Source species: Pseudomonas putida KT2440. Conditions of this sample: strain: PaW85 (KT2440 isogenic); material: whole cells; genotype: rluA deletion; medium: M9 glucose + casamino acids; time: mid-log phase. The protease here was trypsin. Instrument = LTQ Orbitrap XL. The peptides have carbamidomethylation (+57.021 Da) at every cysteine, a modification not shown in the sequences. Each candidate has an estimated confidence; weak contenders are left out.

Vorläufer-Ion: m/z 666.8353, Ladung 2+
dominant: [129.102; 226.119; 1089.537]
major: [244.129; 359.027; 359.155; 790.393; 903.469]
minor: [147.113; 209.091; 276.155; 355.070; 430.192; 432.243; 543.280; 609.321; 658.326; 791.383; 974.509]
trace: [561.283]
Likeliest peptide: DKDALTQEGVEK
Est. probability: 99%
Modifications: none; Mass error: -0.6 ppm; Matched intensity: 85%; Bonds covered: 9 of 11
Peak annotations:
- 129.102: y1-H2O
- 147.113: y1
- 226.119: b2-H2O
- 244.129: b2
- 276.155: y2
- 359.155: b3
- 430.192: b4
- 432.243: y4
- 543.280: b5
- 561.283: y5
- 609.321: y11++
- 658.326: precursor-NH3++
- 790.393: y7
- 903.469: y8
- 974.509: y9
- 1089.537: y10